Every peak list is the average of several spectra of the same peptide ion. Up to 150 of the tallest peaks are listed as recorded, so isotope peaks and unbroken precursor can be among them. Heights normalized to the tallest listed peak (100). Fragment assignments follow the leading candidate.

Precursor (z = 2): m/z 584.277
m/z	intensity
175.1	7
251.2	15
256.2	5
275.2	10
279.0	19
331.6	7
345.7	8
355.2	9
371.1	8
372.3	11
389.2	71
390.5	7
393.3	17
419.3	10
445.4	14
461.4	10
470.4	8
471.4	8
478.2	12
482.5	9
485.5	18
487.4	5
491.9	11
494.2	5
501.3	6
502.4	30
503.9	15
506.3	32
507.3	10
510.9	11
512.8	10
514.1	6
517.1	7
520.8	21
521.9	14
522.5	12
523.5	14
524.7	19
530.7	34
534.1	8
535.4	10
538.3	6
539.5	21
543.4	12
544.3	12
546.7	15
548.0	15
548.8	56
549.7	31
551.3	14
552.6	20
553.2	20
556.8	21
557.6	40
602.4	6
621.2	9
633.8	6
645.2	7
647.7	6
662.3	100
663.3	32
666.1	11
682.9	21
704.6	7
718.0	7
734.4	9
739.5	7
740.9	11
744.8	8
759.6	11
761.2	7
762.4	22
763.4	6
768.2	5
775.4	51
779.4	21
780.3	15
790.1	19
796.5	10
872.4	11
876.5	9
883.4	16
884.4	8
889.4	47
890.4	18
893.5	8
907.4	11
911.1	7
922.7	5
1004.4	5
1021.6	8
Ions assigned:
275.2 y2 +QK
389.2 y3 +N
502.4 y4 +L
662.3 y5 +C(+57.02)
775.4 y6 +L
889.4 y7 +N
445.4 y7(2+)
279.0 b2 +DY
393.3 b3 +N
506.3 b4 +L
666.1 b5 +C(+57.02)
779.4 b6 +L
893.5 b7 +N
1021.6 b8 +Q
371.1 y3-H2O
645.2 y5-NH3
872.4 y7-NH3
761.2 b6-H2O
762.4 b6-NH3
1004.4 b8-NH3
251.2 a2
507.3 b4+i
663.3 y5+i
763.4 b6-NH3+i
890.4 y7+i
Plausible peptides:
* DYNLC(+57.02)LNQK [99%]
Modified residues: carbamidomethylation on C5 | Elemental formula: C49H78N14O17S | Monoisotopic mass: 1166.5390 Da | Species: Schizosaccharomyces pombe | Residues the ladder does not order: D1-Y2

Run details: The sample material stems from Schizosaccharomyces pombe. Ion dissociation was performed by CID. The fragment scans are low resolution (about ±0.5 m/z).